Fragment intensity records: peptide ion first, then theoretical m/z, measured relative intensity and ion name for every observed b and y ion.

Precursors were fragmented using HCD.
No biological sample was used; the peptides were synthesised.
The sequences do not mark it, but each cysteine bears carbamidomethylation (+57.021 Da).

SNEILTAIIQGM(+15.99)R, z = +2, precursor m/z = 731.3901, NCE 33
175.119|0.830 = y1+
202.082|0.643 = b2+
331.125|1.000 = b3+
444.209|0.357 = b4+
507.234|0.183 = y4+
620.318|0.234 = y5+
733.403|0.267 = y6+
804.440|0.253 = y7+
905.487|0.463 = y8+
1018.571|0.584 = y9+
1131.655|0.121 = y10+

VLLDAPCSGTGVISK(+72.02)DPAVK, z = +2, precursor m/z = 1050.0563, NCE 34
147.113|0.092 = y1+
213.160|1.000 = b2+
246.181|0.085 = y2+
414.271|0.553 = y4+
441.271|0.146 = b4+
529.298|0.046 = y5+
729.414|0.081 = y6+
816.446|0.153 = y7+
929.530|0.090 = y8+
1071.514|0.060 = b11+
1085.620|0.074 = y10+
1283.666|0.036 = b13+
1330.721|0.045 = y13+

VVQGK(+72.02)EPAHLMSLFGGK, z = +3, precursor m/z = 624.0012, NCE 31
131.081|0.007 = y3++
147.113|0.258 = y1+
199.144|0.755 = b2+
204.134|0.297 = y2+
261.156|0.560 = y3+
261.158|0.560 = y5++
304.674|0.031 = y6++
408.224|0.305 = y4+
530.784|0.022 = y10++
579.310|1.000 = y11++
584.340|0.059 = b5+
608.340|0.255 = y6+
643.832|0.037 = y12++
713.383|0.040 = b6+
731.890|0.031 = b13++
739.381|0.238 = y7+
743.890|0.043 = y13++
772.401|0.646 = y14++
810.436|0.062 = b7+
833.935|0.030 = b15++
836.430|0.171 = y15++
852.465|0.433 = y8+
885.964|0.119 = y16++
989.524|0.228 = y9+
1018.532|0.042 = b9+
1060.561|0.006 = y10+
1157.614|0.616 = y11+
1286.656|0.088 = y12+

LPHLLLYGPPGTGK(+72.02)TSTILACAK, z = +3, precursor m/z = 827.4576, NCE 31
147.113|1.000 = y1+
211.144|0.072 = b2+
218.150|0.803 = y2+
348.203|0.561 = b3+
449.218|0.154 = y4+
454.274|0.278 = b8++
461.287|0.089 = b4+
574.371|0.268 = b5+
579.837|0.370 = b11++
687.455|0.165 = b6+
850.519|0.385 = b7+
863.466|0.330 = y8+
907.540|0.437 = b8+
1158.667|0.074 = b11+
1259.715|0.281 = b12+
1316.736|0.140 = b13+
1379.720|0.162 = y13+

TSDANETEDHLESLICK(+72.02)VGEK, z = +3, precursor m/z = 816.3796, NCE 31
147.113|0.376 = y1+
189.087|0.624 = b2+
276.155|0.134 = y2+
304.114|0.669 = b3+
333.177|1.000 = y3+
375.151|0.059 = b4+
432.245|0.159 = y4+
489.194|0.095 = b5+
618.237|0.056 = b6+
632.361|0.233 = y5+
1057.981|0.095 = b18++
1072.512|0.120 = y18++
1105.592|0.014 = y9+
1213.497|0.046 = b11+
1429.571|0.072 = b13+
1728.847|0.032 = y14+

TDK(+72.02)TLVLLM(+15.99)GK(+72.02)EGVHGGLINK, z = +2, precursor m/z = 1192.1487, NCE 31
147.113|0.302 = y1+
217.082|0.036 = b2+
261.156|0.636 = y2+
374.240|0.420 = y3+
417.198|0.649 = b3+
487.324|0.102 = y4+
518.246|0.792 = b4+
544.345|0.215 = y5+
601.367|0.681 = y6+
612.341|0.145 = y11++
631.330|1.000 = b5+
730.398|0.831 = b6+
738.426|0.976 = y7+
770.911|0.009 = y14++
823.440|0.027 = b14++
837.494|0.019 = y8+
843.482|0.444 = b7+
894.516|0.652 = y9+
933.529|0.052 = y17++
956.566|0.337 = b8+
1005.532|0.092 = b18++
1023.558|0.205 = y10+
1084.111|0.073 = y19++
1103.602|0.175 = b9+
1223.674|0.208 = y11+
1280.696|0.708 = y12+
1427.731|0.522 = y13+
1489.782|0.011 = b12+
1540.815|0.542 = y14+
1645.872|0.031 = b14+
1653.899|0.344 = y15+
1752.968|0.052 = y16+
1782.931|0.059 = b15+
1839.952|0.019 = b16+
1866.052|0.010 = y17+
1896.974|0.049 = b17+
1967.099|0.006 = y18+

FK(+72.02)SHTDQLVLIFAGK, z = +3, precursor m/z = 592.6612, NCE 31
147.113|0.197 = y1+
204.134|0.471 = y2+
211.624|0.007 = y4++
218.116|0.003 = b3++
268.166|0.028 = y5++
275.171|0.547 = y3+
286.645|0.014 = b4++
324.708|0.042 = y6++
337.169|0.069 = b5++
348.192|0.124 = b2+
374.242|0.159 = y7++
394.682|0.307 = b6++
422.240|0.823 = y4+
435.224|0.039 = b3+
458.712|0.733 = b7++
515.254|0.256 = b8++
535.324|0.470 = y5+
564.788|0.074 = b9++
572.283|0.088 = b4+
621.330|0.021 = b10++
648.408|1.000 = y6+
671.380|0.012 = y12++
673.330|0.063 = b5+
677.872|0.005 = b11++
714.896|0.038 = y13++
747.476|0.561 = y7+
788.357|0.243 = b6+
814.954|0.035 = y14++
860.560|0.085 = y8+
916.416|0.664 = b7+
988.619|0.061 = y9+
1029.500|0.377 = b8+
1103.646|0.026 = y10+
1128.568|0.177 = b9+
1204.694|0.057 = y11+
1241.652|0.025 = b10+
1354.737|0.005 = b11+
1428.785|0.003 = y13+

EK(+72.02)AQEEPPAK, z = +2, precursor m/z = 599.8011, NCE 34
147.113|0.192 = y1+
218.150|0.059 = y2+
315.203|0.142 = y3+
330.166|0.176 = b2+
401.203|0.068 = b3+
412.255|1.000 = y4+
535.280|0.035 = y9++
541.298|0.126 = y5+
670.341|0.188 = y6+
798.399|0.173 = y7+
869.436|0.565 = y8+

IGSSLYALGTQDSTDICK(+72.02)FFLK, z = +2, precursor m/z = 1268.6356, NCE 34
147.113|0.652 = y1+
171.113|0.495 = b2+
258.145|0.356 = b3+
260.197|0.559 = y2+
345.177|1.000 = b4+
407.265|0.883 = y3+
458.261|0.392 = b5+
554.334|0.916 = y4+
621.324|0.228 = b6+
692.361|0.785 = b7+
754.450|0.861 = y5+
805.445|0.209 = b8+
1731.826|0.514 = y14+

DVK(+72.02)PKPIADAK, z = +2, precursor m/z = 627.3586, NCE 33
147.113|0.256 = y1+
215.103|0.099 = b2+
218.150|0.490 = y2+
333.177|0.044 = y3+
369.213|0.024 = b6++
371.727|0.012 = y7++
404.214|0.065 = y4+
415.219|0.240 = b3+
420.253|0.027 = y8++
517.298|0.010 = y5+
520.311|0.305 = y9++
569.845|0.067 = y10++
614.351|0.451 = y6+
742.446|0.032 = y7+
839.499|1.000 = y8+
850.503|0.018 = b7+
921.540|0.018 = b8+
1036.567|0.210 = b9+
1039.615|0.109 = y9+
1107.604|0.025 = b10+

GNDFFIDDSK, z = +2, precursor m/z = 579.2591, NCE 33
147.113|0.191 = y1+
172.072|0.433 = b2+
234.145|0.652 = y2+
287.099|0.549 = b3+
349.172|0.351 = y3+
434.167|0.048 = b4+
464.199|0.591 = y4+
577.283|0.813 = y5+
724.351|1.000 = y6+
871.420|0.443 = y7+
986.447|0.307 = y8+

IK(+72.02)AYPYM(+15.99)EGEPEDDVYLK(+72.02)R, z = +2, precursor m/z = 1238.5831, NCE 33
175.119|0.236 = y1+
314.207|0.726 = b2+
375.235|0.091 = y2+
385.245|0.859 = b3+
651.382|0.146 = y4+
750.451|0.368 = y5+
865.478|0.273 = y6+
980.505|0.137 = y7+
1206.600|1.000 = y9+
1335.643|0.069 = y10+
1392.664|0.413 = y11+
1521.707|0.185 = y12+
1928.858|0.139 = y15+

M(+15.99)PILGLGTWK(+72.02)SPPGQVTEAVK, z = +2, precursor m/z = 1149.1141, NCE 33
147.113|0.070 = y1+
245.095|0.208 = b2+
246.181|0.054 = y2+
317.218|0.045 = y3+
358.180|0.360 = b3+
446.261|0.049 = y4+
471.264|0.101 = b4+
513.285|0.022 = y10++
528.285|0.110 = b5+
547.309|0.091 = y5+
641.369|0.062 = b6+
646.377|0.061 = y6+
799.438|0.027 = b8+
831.457|0.059 = y8+
928.510|0.136 = y9+
1025.563|1.000 = y10+
1112.595|0.382 = y11+
1272.666|0.034 = b11+
1312.711|0.126 = y12+
1498.790|0.094 = y13+
1599.838|0.032 = y14+
1656.859|0.155 = y15+
1826.965|0.059 = y17+

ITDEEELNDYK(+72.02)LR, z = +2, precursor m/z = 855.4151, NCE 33
175.119|0.426 = y1+
215.139|0.241 = b2+
288.203|0.253 = y2+
330.166|0.153 = b3+
459.209|0.093 = b4+
488.319|0.189 = y3+
588.251|0.058 = b5+
651.382|0.668 = y4+
717.294|0.101 = b6+
766.409|0.342 = y5+
880.452|1.000 = y6+
993.536|0.851 = y7+
1122.579|0.794 = y8+
1251.622|0.566 = y9+
1380.664|0.266 = y10+
1495.691|0.550 = y11+
1596.739|0.176 = y12+